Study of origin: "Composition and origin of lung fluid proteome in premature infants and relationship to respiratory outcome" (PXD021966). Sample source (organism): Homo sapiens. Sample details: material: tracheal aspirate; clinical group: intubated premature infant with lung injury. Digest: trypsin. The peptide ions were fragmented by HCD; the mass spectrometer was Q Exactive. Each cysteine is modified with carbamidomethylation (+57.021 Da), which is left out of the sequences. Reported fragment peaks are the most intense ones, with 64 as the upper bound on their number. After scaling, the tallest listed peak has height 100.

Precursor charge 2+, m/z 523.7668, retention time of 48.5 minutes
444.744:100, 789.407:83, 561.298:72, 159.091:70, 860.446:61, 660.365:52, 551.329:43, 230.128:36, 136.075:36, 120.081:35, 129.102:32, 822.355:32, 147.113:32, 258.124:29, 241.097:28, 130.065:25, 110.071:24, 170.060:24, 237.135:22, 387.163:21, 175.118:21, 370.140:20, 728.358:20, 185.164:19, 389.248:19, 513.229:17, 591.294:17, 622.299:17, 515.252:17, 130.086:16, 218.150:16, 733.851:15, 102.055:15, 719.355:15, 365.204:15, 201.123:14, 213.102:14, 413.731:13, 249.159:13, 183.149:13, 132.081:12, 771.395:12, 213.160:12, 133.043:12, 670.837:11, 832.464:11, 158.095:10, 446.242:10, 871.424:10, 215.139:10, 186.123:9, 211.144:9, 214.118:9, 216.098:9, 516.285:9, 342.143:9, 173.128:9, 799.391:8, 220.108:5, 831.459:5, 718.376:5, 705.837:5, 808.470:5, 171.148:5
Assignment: WAEVGDTIR
Estimated probability: 99%
Modified residues: none | Theoretical neutral mass: 1045.5193 Da | Mass error: -0.2 ppm | Intensity explained: 36% | Bond coverage: 6 of 8 | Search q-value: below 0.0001 | Source protein: Ceruloplasmin (CP, P00450) | Taxon: Homo sapiens | Termini: one end was not made by the enzyme | Stretches of unproven order: G5-D6, T7-I8
Fragment matches:
mz,ion
175.118,y1
389.248,y3
561.298,y5
660.365,y6
789.407,y7
860.446,y8
258.124,b2
387.163,b3
771.395,y7-H2O
230.128,a2
515.252,precursor-NH3++
102.055,immonium E
159.091,immonium W